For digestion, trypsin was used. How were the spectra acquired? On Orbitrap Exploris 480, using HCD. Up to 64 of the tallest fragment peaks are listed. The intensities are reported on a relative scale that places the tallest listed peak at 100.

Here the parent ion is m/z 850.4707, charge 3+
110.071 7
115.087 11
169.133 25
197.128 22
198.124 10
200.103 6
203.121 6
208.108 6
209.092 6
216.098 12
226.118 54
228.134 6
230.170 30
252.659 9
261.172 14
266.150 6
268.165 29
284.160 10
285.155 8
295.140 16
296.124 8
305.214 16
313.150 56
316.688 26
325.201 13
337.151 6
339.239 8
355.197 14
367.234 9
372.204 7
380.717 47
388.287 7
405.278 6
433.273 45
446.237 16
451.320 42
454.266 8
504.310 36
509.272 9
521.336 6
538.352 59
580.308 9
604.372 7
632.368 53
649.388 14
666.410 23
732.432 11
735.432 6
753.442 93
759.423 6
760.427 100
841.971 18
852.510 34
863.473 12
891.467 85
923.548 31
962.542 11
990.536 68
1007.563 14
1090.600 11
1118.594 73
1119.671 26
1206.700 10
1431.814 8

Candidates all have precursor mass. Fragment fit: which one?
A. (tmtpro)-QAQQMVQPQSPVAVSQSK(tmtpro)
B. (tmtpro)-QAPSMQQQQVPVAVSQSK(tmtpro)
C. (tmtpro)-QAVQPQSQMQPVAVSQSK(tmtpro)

The peptide is (tmtpro)-QAQQMVQPQSPVAVSQSK(tmtpro) (A). How many b and y ions match? 16 for A, 9 for B and 9 for C.

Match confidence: very strong, 99%
Peak assignments: 451.320 y1, 538.352 y2, 666.410 y3, 753.442 y4, 852.510 y5, 923.548 y6, 1119.671 y8, 1206.700 y9, 1431.814 y11, 433.273 b1, 504.310 b2, 632.368 b3, 760.427 b4, 891.467 b5, 990.536 b6, 1118.594 b7, 649.388 y3-NH3, 735.432 y4-H2O, 405.278 a1, 604.372 a3, 732.432 a4, 863.473 a5, 962.542 a6, 1090.600 a7, 169.133 int PV-CO, 197.128 int PV, 198.124 int QP-CO, 200.103 int AQ, 216.098 int QS, 226.118 int QP, 228.134 int VQ, 266.150 int SPV-H2O, 268.165 int PVA, 284.160 int SPV, 295.140 int PQS-H2O, 313.150 int PQS, 355.197 int SPVA, 367.234 int PVAV, 454.266 int PVAVS, 509.272 int PQSPV, 580.308 int PQSPVA, 305.214 whole tag